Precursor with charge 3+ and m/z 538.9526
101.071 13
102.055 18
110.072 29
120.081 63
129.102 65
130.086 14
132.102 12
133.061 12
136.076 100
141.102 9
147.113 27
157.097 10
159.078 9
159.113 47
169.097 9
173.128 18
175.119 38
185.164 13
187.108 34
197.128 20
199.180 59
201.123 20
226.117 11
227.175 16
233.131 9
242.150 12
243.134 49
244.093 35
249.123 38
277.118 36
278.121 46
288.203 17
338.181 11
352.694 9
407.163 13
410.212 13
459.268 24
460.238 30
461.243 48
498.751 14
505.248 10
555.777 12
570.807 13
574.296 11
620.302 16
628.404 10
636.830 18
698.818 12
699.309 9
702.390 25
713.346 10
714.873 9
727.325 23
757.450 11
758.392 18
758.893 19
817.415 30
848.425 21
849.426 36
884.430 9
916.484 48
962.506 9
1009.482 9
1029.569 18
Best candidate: VSGVDQIVDKDNGIR - 99%
Modifications: none; Formula: C67H115N21O25; Theoretical neutral mass: 1613.8373 Da; Precursor mass error: -0.8 ppm
Ion assignments:
101.071 13 imm Q
102.055 18 unassigned
110.072 29 unassigned
120.081 63 unassigned
129.102 65 unassigned
130.086 14 unassigned
132.102 12 unassigned
133.061 12 unassigned
136.076 100 unassigned
141.102 9 unassigned
147.113 27 unassigned
157.097 10 unassigned
159.078 9 unassigned
159.113 47 a(2)
169.097 9 b(2)-18
173.128 18 unassigned
175.119 38 y(1)
185.164 13 unassigned
187.108 34 b(2)
197.128 20 unassigned
199.180 59 unassigned
201.123 20 unassigned
226.117 11 b(3)-18
227.175 16 unassigned
233.131 9 unassigned
242.150 12 unassigned
243.134 49 unassigned
244.093 35 unassigned
249.123 38 unassigned
277.118 36 unassigned
278.121 46 unassigned
288.203 17 y(2)
338.181 11 unassigned
352.694 9 unassigned
407.163 13 unassigned
410.212 13 unassigned
459.268 24 y(4)
460.238 30 unassigned
461.243 48 unassigned
498.751 14 unassigned
505.248 10 unassigned
555.777 12 unassigned
570.807 13 y(10)-17^2
574.296 11 y(5)
620.302 16 unassigned
628.404 10 unassigned
636.830 18 y(11)^2
698.818 12 unassigned
699.309 9 unassigned
702.390 25 y(6)
713.346 10 unassigned
714.873 9 y(13)^2
727.325 23 unassigned
757.450 11 unassigned
758.392 18 y(14)^2
758.893 19 y(14)^2 iso1
817.415 30 y(7)
848.425 21 unassigned
849.426 36 unassigned
884.430 9 unassigned
916.484 48 y(8)
962.506 9 unassigned
1009.482 9 unassigned
1029.569 18 y(9)

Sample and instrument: Origin (species): Drosophila melanogaster. The digestion used trypsin. Instrument: Q Exactive (fragmentation by HCD).